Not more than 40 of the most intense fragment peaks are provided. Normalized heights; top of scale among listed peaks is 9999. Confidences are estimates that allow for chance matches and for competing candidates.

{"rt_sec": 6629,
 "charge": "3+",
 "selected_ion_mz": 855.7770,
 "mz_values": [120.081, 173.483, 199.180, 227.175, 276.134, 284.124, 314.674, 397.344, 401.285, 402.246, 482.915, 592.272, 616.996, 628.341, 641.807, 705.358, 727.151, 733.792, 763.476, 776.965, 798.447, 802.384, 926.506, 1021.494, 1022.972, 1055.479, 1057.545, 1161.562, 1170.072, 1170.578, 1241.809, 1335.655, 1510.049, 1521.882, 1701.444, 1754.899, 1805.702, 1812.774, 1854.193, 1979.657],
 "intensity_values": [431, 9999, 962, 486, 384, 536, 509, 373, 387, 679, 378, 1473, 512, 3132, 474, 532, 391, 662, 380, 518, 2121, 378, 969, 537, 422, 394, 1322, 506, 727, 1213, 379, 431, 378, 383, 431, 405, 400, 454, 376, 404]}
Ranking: {"ILPADSEHSAIFQVMQGLPEGGLR": 0.90}
Calculated mass: 2564.3057 Da | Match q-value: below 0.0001 | Protein match: 1-deoxy-D-xylulose-5-phosphate reductoisomerase (CHLRE_12g546050v5, A0A2K3D6J2) | Location: 200-223 | Protein's organism: Chlamydomonas reinhardtii | Order not shown by the fragments: P3-A10, I11-Q13, G17-L18, P19-E20, G21-R24
Peak identities:
402.25: y(4)
628.34: y(6)
314.67: y(6)^2+
798.45: y(8)
926.51: y(9)
1057.55: y(10)
1170.07: y(22)^2+
227.18: b(2)
1021.49: b(10)
705.36: b(13)^2+
1161.56: y(22)-NH3^2+
199.18: a(2)
284.12: int(PAD)
120.08: Imm-F
1170.58: y(22)^2+ isotope

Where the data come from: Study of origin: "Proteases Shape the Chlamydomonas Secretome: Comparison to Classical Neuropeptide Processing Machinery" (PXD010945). Source species: Chlamydomonas reinhardtii. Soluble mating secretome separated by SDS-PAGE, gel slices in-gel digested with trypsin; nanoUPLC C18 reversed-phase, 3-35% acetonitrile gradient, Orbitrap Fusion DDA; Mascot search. Peptides were generated by digestion with trypsin. Fragmentation was carried out by HCD, with Orbitrap Fusion as the instrument.